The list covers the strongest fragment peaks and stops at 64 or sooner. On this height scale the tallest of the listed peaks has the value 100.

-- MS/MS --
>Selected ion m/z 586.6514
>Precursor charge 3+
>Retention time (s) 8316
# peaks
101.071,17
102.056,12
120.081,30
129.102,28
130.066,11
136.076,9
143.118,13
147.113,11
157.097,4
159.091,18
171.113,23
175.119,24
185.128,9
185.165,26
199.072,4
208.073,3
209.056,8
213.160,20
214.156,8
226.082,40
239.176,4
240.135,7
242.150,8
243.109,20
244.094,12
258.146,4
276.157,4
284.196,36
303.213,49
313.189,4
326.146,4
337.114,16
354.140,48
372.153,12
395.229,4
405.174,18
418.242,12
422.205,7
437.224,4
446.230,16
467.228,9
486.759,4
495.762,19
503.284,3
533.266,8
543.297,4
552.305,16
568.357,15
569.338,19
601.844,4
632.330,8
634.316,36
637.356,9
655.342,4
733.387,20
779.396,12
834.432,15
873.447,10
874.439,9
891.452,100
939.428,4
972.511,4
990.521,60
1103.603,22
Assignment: ENQIAVIVGTVTDDKR
Match confidence: 0.99
Molecular formula: C74H128N22O27
Theoretical neutral mass: 1756.9319 Da
Precursor mass error: +0.3 ppm
Matched intensity: 79%
Bond coverage: 14 of 15
Neutral mass: 1756.932 Da
Residues the ladder does not order: E1-N2
Explained peaks: Q immonium (101.071), a1 (102.056), int(VG-CO) (129.102), int(AV-CO) (143.118), int(VG) (157.097), int(AV) (171.113), y1 (175.119), int(IA) (185.128), int(VI-CO) (185.165), int(VI) (213.160), int(QI-CO) (214.156), b2-H2O (226.082), int(VGT-H2O) (240.135), int(QI) (242.150), int(NQ) (243.109), b2 (244.094), int(VGT) (258.146), int(IAV) (284.196), y2 (303.213), int(QIA) (313.189), b3-H2O (354.140), b3 (372.153), y3 (418.242), y8-H2O++ (437.224), y8++ (446.230), b4-H2O (467.228), y9-H2O++ (486.759), y9++ (495.762), y4 (533.266), y10-H2O++ (543.297), y10++ (552.305), y11++ (601.844), y5 (634.316), y12++ (637.356), b6 (655.342), y6 (733.387), y7 (834.432), y8-H2O (873.447), y8-NH3 (874.439), y8 (891.452), y9-H2O (972.511), y9 (990.521), y10 (1103.603)

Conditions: The enzyme used for digestion was trypsin. The instrument in this experiment was Q Exactive.